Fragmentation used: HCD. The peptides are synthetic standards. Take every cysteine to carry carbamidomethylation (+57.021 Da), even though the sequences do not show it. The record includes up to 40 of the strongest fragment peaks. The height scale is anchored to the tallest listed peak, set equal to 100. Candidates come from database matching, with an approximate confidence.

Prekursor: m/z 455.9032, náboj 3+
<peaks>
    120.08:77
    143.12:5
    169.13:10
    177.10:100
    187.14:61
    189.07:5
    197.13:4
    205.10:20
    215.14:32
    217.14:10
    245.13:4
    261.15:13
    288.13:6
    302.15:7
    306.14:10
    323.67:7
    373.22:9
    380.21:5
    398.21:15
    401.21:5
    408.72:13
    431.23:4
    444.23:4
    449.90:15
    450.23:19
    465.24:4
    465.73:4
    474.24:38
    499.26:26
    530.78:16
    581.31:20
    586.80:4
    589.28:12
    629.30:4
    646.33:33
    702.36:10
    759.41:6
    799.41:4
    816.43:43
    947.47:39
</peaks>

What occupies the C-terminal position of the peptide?
Lysine, symbol K.

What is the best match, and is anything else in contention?
GFTLMGLFTHNK (secure)

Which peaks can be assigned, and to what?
{"261.15": "y2", "398.21": "y3", "499.26": "y4", "646.33": "y5", "323.67": "y5++", "759.41": "y6", "380.21": "y6++", "816.43": "y7", "408.72": "y7++", "947.47": "y8", "474.24": "y8++", "530.78": "y9++", "581.31": "y10++", "205.10": "b2", "306.14": "b3", "629.30": "y5-NH3", "799.41": "y7-NH3", "465.24": "y8-H2O++", "288.13": "b3-H2O", "401.21": "b4-H2O", "589.28": "b6-H2O", "702.36": "b7-H2O", "177.10": "a2", "449.90": "precursor-H2O+++", "187.14": "TL-CO internal", "189.07": "MG internal", "197.13": "TL-H2O internal", "215.14": "TL internal", "217.14": "LM-CO internal", "245.13": "LM internal", "302.15": "LMG internal", "120.08": "imm(F)", "450.23": "precursor-H2O+++ 13C", "465.73": "y8-H2O++ 13C"}

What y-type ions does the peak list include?
y2, y3, y4, y5, y6, y7, y8, y9 and y10.

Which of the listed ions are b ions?
b2 and b3.